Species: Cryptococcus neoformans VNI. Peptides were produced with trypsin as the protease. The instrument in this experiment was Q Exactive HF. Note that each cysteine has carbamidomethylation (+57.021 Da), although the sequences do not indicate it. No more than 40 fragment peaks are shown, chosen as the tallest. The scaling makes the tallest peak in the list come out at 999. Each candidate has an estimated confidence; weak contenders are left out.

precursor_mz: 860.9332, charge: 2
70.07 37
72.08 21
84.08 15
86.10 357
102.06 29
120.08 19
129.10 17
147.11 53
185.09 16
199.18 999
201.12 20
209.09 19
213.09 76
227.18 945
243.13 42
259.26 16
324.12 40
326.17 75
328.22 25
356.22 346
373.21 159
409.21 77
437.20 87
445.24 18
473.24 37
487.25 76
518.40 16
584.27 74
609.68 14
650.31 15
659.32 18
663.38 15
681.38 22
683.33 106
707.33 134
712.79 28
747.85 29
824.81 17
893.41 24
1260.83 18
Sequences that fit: {"LIEPDLFWGYNPEK": "very strong"}
Formula: C83H117N17O23
Share of listed intensity explained: 89%
Bond coverage: 9 of 13
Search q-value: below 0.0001
From protein: Fatty acid synthase subunit alpha, fungi type (CNAG_02100, J9VSX5)
Position in protein: 674-687
Order not shown by the fragments: P4-L6, P12-E13
Peak identities:
m/z 199.18: a2
m/z 227.18: b2
m/z 86.10: imm. L/I
m/z 356.22: b3
m/z 373.21: y3
m/z 707.33: y6
m/z 683.33: y11++
m/z 487.25: y4
m/z 213.09: internal-PD
m/z 326.17: internal-PDL
m/z 147.11: y1
m/z 243.13: internal-IE
m/z 70.07: imm. P
m/z 473.24: internal-PDLF
m/z 102.06: imm. E
m/z 747.85: y12++
m/z 328.22: a3
m/z 893.41: y7
m/z 681.38: b6
m/z 120.08: imm. F
m/z 659.32: internal-PDLFW
m/z 129.10: y1-H2O
m/z 185.09: internal-PD-CO
m/z 650.31: y5
m/z 84.08: imm. K-NH3
m/z 663.38: b6-H2O